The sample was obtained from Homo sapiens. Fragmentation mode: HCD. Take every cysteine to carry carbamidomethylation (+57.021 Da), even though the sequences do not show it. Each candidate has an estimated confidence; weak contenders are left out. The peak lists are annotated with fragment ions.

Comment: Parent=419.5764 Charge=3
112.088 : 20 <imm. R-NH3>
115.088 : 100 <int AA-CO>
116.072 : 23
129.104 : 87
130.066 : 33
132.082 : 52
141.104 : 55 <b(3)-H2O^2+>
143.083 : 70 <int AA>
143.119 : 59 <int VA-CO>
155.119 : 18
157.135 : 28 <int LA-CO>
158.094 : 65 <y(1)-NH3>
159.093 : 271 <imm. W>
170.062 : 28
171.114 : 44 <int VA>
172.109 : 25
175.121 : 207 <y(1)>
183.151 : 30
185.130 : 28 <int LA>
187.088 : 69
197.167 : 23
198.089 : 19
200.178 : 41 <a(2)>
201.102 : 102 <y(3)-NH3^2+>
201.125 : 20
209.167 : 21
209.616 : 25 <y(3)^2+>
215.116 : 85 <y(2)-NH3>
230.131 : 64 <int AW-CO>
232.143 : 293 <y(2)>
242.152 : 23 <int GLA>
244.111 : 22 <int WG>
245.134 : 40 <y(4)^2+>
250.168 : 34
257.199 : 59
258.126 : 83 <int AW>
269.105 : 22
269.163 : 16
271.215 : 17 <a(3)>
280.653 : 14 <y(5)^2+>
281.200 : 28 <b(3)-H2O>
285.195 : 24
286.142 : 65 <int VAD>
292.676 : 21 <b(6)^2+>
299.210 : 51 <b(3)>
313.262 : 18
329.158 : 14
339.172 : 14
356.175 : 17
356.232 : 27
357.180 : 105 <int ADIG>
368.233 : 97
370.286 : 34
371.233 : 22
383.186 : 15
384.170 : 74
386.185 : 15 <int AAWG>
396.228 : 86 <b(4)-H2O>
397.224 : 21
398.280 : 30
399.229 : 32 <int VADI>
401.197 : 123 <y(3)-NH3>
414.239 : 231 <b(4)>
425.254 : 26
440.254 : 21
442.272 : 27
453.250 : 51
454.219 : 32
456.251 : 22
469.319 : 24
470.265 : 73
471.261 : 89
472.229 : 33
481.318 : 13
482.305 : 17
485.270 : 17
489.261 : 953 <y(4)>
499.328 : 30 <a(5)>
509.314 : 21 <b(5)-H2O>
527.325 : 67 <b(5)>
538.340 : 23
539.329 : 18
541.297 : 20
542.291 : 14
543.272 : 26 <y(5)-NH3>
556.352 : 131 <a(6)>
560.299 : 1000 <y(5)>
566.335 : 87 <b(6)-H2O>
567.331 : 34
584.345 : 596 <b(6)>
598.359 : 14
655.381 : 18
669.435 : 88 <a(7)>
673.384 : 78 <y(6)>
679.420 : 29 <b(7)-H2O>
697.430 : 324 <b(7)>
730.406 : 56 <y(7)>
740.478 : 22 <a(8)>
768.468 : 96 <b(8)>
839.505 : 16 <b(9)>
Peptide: KVADIGLAAWGR
ID confidence: 99%
Alternative assignments: none
Precursor error: +2.9 ppm; Intensity explained: 80%; From protein: Adenosylhomocysteinase (AHCY, P23526); Precursor neutral mass: 1255.707 Da